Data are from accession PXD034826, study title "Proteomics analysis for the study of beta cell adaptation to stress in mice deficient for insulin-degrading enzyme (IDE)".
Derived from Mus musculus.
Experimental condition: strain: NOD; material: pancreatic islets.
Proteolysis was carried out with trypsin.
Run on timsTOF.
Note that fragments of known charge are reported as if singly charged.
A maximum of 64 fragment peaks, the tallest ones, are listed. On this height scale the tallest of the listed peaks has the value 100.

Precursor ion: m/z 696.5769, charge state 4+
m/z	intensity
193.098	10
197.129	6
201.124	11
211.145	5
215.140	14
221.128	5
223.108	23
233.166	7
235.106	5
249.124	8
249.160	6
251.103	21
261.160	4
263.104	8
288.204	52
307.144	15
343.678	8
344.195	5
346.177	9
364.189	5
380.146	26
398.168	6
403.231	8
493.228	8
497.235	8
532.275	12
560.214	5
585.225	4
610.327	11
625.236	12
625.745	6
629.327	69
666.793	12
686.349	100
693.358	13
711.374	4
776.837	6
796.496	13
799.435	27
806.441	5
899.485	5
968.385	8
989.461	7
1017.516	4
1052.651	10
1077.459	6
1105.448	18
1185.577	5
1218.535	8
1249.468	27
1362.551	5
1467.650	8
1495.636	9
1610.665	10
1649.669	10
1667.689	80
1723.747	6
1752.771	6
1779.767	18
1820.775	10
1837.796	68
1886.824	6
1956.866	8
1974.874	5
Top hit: [Carbamidomethyl]-YSHDFNFHINYGDLGFLGPEDLR, 0.35 / YSH[Carbamidomethyl]DFNFHINYGDLGFLGPEDLR, 0.30 / YSHD[Carbamidomethyl]FNFHINYGDLGFLGPEDLR, 0.10 / something else, 0.25
The peaks do not settle the modification site.
Measured neutral mass: 2782.278 Da
Fragment annotation for the first candidate: y(2) 288.204 | y(3) 403.231 | y(4) 532.275 | y(5) 629.327 | y(6) 686.349 | y(6)^2+ 343.678 | y(7) 799.435 | b(4) 560.214 | b(7) 968.385 | b(8) 1105.448 | b(9) 1218.535 | b(10)^2+ 666.793 | b(11) 1495.636 | b(12)^2+ 776.837 | b(13) 1667.689 | b(15) 1837.796 | b(13)-H2O 1649.669 | b(15)-NH3 1820.775 | a(1) 193.098 | a(8) 1077.459 | a(11) 1467.650 | internal-FL-CO 233.166 | internal-DF-CO 235.106 | internal-FL 261.160 | internal-DF 263.104